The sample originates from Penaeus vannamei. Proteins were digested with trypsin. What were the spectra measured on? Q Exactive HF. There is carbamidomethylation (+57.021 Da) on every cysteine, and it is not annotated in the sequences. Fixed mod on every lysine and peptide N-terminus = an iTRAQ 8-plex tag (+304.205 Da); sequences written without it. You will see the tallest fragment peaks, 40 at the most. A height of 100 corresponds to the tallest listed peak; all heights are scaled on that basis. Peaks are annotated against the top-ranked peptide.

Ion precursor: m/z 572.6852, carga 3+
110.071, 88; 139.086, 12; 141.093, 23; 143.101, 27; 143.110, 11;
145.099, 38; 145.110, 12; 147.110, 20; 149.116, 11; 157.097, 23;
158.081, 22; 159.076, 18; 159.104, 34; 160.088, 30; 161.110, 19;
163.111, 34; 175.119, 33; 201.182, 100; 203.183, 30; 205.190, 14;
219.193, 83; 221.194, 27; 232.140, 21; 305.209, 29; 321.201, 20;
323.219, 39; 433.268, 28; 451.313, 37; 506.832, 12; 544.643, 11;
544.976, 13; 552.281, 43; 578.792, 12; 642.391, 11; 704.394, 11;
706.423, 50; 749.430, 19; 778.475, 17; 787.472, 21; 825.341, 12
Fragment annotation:
y1 451.313
y3++ 506.832
y6++ 642.391
b1 433.268
b4 704.394
cleaved tag 305.209
Peptide: QVGDKEK (fair)